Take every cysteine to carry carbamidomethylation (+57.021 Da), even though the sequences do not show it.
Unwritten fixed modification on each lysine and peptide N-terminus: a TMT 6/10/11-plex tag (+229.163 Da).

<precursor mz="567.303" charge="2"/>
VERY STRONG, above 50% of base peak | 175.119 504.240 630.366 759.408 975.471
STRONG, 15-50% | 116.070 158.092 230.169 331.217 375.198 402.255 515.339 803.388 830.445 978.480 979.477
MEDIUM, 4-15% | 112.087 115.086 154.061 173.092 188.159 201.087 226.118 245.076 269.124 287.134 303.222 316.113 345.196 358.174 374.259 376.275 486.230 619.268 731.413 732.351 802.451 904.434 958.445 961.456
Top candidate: TALDEAER
Posterior probability: 0.99
Other contenders: none
Calculated mass: 1132.5927 Da; Backbone bonds with an ion: 7 of 7; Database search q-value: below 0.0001; From protein: Alpha-actinin, sarcomeric (Actn, P18091); Precursor neutral mass: 1132.591 Da; Residues the ladder does not order: none
Ions assigned:
ion	m/z
y1+	175.12
b4+	630.37
y4+	504.24
b5+	759.41
whole tag	230.17
y3+	375.20
b2+	402.26
b6+	830.45
y1-NH3+	158.09
b3+	515.34
y7+	803.39
b1+	331.22
a5+	731.41
immonium R-NH3	112.09
y2-NH3+	287.13
int(DE)	245.08
int(EA)	201.09
y5+	619.27
a1+	303.22
int(EA-CO)	173.09
y4-H2O+	486.23
y6+	732.35
a6+	802.45
int(DEA)	316.11
a2+	374.26
y3-NH3+	358.17

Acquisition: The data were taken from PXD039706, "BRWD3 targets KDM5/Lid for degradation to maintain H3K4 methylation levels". The sample was prepared from Drosophila melanogaster. Experimental condition: material: embryos; time: 18-24 h after egg laying; extract: anti-HA immunoprecipitation; mixed conditions: BRWD3-HA IP and Oregon-R control IP, 3 replicates each. The sample was digested using trypsin. Which instrument and fragmentation? Orbitrap Fusion and HCD.